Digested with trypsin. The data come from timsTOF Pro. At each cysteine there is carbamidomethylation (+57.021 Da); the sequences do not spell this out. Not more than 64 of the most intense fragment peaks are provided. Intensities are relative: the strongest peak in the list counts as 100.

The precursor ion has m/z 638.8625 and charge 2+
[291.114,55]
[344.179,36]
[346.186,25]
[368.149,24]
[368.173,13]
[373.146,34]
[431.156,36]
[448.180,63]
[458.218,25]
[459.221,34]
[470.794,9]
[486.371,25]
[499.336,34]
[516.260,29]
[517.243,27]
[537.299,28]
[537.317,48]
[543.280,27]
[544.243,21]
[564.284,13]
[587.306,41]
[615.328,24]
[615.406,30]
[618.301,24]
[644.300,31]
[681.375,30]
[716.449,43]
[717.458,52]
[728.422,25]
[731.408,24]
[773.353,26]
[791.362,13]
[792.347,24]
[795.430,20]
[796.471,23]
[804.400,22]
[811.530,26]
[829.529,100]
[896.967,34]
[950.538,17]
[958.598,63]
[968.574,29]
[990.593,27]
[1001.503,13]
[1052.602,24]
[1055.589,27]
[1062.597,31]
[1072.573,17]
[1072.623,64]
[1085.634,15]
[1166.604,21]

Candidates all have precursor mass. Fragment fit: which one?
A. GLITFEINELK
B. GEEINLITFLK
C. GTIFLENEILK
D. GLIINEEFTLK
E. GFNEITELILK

Candidate E: GFNEITELILK.

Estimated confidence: 0.99
Marked peaks: 344.18 -> int EIT; 431.16 -> b_4-17; 448.18 -> b_4; 470.79 -> y_8-18(2+); 486.37 -> y_4; 544.24 -> b_5-17; 615.41 -> y_5; 644.30 -> b_6-18; 716.45 -> y_6; 773.35 -> b_7-18; 791.36 -> b_7; 811.53 -> y_7-18; 829.53 -> y_7; 958.60 -> y_8; 1055.59 -> y_9-17; 1072.62 -> y_9